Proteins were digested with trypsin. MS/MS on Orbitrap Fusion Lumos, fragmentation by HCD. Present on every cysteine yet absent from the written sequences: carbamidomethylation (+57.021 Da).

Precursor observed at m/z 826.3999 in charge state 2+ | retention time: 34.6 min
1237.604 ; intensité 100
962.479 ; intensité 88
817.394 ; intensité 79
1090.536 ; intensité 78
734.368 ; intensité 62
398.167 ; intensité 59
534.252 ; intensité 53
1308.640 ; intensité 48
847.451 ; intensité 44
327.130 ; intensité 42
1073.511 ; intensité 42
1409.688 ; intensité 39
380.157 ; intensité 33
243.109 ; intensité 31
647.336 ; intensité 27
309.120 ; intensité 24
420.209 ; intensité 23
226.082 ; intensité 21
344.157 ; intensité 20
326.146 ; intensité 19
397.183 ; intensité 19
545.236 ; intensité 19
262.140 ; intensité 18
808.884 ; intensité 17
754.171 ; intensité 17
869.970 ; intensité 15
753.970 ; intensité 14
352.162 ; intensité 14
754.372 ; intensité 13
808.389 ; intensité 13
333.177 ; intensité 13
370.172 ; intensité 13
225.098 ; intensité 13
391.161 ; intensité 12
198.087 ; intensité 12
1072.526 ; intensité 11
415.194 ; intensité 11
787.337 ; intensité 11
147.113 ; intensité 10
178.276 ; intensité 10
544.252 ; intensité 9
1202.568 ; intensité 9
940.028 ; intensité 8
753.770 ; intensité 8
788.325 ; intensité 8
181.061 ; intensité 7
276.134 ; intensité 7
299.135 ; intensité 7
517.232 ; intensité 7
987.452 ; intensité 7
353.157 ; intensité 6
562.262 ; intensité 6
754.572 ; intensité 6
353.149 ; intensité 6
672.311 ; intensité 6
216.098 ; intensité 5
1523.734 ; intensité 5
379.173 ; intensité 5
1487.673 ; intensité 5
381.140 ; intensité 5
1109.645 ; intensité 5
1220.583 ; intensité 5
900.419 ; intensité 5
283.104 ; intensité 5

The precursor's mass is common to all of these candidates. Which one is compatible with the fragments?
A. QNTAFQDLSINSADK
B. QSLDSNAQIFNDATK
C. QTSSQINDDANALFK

A, that is, QNTAFQDLSINSADK. Matches among the b and y ions: 18 for A, 3 for B and 2 for C.

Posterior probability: 0.99
Interpreted peaks:
* 1237.604 = y_11
* 962.479 = y_9
* 817.394 = p-H2O^2+
* 1090.536 = y_10
* 734.368 = y_7
* 398.167 = b_4-NH3
* 534.252 = y_5
* 1308.640 = y_12
* 847.451 = y_8
* 327.130 = b_3-NH3
* 1073.511 = y_10-NH3
* 1409.688 = y_13
* 243.109 = b_2
* 647.336 = y_6
* 420.209 = y_4
* 226.082 = b_2-NH3
* 344.157 = b_3
* 326.146 = b_3-H2O
* 397.183 = b_4-H2O
* 545.236 = b_5-NH3
* 262.140 = y_2
* 333.177 = y_3
* 225.098 = b_2-H2O
* 391.161 = FQD internal
* 198.087 = NT-H2O internal
* 1072.526 = y_10-H2O
* 415.194 = b_4
* 787.337 = b_7-H2O
* 147.113 = y_1
* 544.252 = b_5-H2O
* 788.325 = b_7-NH3
* 276.134 = FQ internal
* 987.452 = b_9-H2O
* 562.262 = b_5
* 672.311 = b_6-H2O
* 216.098 = NT internal
* 1523.734 = y_14
* 1487.673 = b_14-H2O
* 1220.583 = y_11-NH3
* 900.419 = b_8-H2O